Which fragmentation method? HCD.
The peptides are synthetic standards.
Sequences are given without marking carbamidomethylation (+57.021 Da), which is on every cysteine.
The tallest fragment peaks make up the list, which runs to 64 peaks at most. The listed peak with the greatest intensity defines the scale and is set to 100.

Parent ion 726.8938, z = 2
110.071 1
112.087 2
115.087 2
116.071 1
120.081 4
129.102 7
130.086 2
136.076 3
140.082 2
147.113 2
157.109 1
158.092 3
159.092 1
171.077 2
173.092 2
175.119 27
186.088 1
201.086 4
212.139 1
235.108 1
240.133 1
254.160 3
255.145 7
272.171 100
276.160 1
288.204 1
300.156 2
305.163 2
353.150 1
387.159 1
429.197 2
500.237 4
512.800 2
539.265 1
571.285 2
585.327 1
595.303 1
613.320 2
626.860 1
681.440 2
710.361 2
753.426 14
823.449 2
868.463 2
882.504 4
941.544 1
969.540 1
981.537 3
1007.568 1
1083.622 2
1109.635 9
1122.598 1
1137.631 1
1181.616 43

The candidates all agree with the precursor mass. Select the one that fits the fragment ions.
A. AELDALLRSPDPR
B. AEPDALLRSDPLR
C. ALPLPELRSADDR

Answer: A

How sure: confident
Fragment annotation: 175.12: y1; 272.17: y2; 571.29: y5; 512.80: y9 2+; 626.86: y11 2+; 201.09: b2; 429.20: b4; 500.24: b5; 613.32: b6; 882.50: b8; 969.54: b9; 1181.62: b11; 157.11: y1-H2O; 158.09: y1-NH3; 254.16: y2-H2O; 255.15: y2-NH3; 710.36: y6-NH3; 823.45: y7-NH3; 1007.57: y9-NH3; 1122.60: y10-NH3; 595.30: b6-H2O; 173.09: a2; 585.33: a6; 941.54: a9; 300.16: int(LDA); 112.09: imm R-NH3